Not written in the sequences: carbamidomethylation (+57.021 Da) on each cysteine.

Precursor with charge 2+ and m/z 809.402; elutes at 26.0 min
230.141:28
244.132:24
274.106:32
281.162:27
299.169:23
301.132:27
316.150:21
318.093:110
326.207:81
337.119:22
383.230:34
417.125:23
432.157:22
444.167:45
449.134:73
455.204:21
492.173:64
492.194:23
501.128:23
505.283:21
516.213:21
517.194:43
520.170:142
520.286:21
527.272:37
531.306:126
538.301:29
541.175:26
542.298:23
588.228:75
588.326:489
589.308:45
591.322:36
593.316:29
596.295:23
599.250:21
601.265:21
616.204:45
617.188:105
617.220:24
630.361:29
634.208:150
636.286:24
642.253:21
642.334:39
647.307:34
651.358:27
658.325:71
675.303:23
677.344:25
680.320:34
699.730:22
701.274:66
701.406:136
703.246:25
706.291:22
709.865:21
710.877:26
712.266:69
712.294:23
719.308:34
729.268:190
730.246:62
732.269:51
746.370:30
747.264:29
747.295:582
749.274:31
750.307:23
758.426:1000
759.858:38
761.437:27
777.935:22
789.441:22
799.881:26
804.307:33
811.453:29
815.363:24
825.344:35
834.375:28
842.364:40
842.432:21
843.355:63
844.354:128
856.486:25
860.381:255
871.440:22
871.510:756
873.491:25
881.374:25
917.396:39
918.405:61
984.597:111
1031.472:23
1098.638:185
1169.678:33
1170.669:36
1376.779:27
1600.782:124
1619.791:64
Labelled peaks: 531.306 y4; 588.326 y5; 701.406 y6; 758.426 y7; 871.510 y8; 984.597 y9; 1098.638 y10; 1169.678 y11; 318.093 b3; 449.134 b4; 520.170 b5; 634.208 b6; 747.295 b7; 860.381 b8; 917.396 b9; 616.204 b6-H2O; 617.188 b6-NH3; 842.364 b8-H2O; 843.355 b8-NH3; 492.173 a5; 299.169 int(ANL); 301.132 int(GGW); 432.157 int(DMAN)
Best hit: DSDMANLIGLGGWIR
Confidence: confident
Modifications: none | Matched intensity: 62% | Source protein: Secreted protein (Amuc_1767, B2UMM9) | Protein positions: 188-202 | Observed mass: 1616.789 Da | Order taken from the database: D1-D3, G12-R15

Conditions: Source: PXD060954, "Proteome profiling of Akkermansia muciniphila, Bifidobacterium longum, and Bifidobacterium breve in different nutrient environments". This sample is of Akkermansia muciniphila ATCC BAA-835 origin. Sample details: strain: ATCC BAA-835; treatment: monoculture; medium: BHI base medium; material: cell pellet; time: 24 h. The digest was prepared with trypsin. The instrument in this experiment was timsTOF Pro.